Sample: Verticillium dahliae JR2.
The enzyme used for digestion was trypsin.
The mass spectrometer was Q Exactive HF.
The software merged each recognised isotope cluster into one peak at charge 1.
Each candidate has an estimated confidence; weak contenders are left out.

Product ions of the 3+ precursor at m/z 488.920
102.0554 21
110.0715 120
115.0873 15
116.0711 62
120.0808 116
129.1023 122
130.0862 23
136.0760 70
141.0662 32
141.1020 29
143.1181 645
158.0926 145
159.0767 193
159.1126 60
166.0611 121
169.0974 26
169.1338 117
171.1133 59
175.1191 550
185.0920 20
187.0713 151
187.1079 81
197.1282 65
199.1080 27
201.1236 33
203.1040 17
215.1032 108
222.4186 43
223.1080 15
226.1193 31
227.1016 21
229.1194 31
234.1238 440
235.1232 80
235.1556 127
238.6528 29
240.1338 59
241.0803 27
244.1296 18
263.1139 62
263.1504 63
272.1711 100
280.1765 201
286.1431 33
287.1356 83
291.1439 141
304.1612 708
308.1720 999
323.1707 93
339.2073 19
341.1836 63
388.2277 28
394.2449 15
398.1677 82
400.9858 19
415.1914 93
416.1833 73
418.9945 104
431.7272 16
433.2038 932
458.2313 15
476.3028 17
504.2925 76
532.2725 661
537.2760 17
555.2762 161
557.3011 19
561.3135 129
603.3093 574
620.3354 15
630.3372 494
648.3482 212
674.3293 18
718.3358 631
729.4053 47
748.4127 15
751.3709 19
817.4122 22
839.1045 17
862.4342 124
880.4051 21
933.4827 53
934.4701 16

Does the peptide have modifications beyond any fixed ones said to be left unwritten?
Yes, record carbamidomethylation on the N-terminus.

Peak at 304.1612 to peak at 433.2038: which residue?
Gap: 129.0426 | Match: glutamate (E) | Residue mass: 129.0426

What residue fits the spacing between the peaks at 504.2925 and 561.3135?
The difference is 57.0210, which corresponds to glycine (G), residue mass 57.0215.

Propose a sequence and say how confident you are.
[Carbamidomethyl]-IHPVGSVDAVEER - fairly high, 85%; alternatively something unlisted - very low, 15%

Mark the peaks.
175.1191 = y_1, 304.1612 = y_2, 433.2038 = y_3, 532.2725 = y_4, 603.3093 = y_5, 718.3358 = y_6, 817.4122 = y_7, 171.1133 = b_1, 308.1720 = b_2, 504.2925 = b_4, 561.3135 = b_5, 648.3482 = b_6, 862.4342 = b_8, 431.7272 = b_8²⁺, 933.4827 = b_9, 158.0926 = y_1-NH3, 287.1356 = y_2-NH3, 415.1914 = y_3-H2O, 630.3372 = b_6-H2O, 729.4053 = b_7-H2O, 143.1181 = a_1, 280.1765 = a_2, 159.0767 = internal DA-CO, 159.1126 = internal SV-CO, 169.0974 = internal SV-H2O, 169.1338 = internal PV-CO, 187.0713 = internal DA, 187.1079 = internal SV, 197.1282 = internal PV, 201.1236 = internal VE-CO, 215.1032 = internal VD, 226.1193 = internal VGS-H2O, 229.1194 = internal VE, 244.1296 = internal VGS, 341.1836 = internal PVGS, 555.2762 = internal PVGSVD, 102.0554 = imm E, 110.0715 = imm H

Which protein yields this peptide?
Malate dehydrogenase (BJF96_g5591, A0A2J8CJ05), residues 297 to 309.

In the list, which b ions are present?
b1, b2, b4, b5, b6, b8 and b9.

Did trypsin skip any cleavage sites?
Zero missed sites.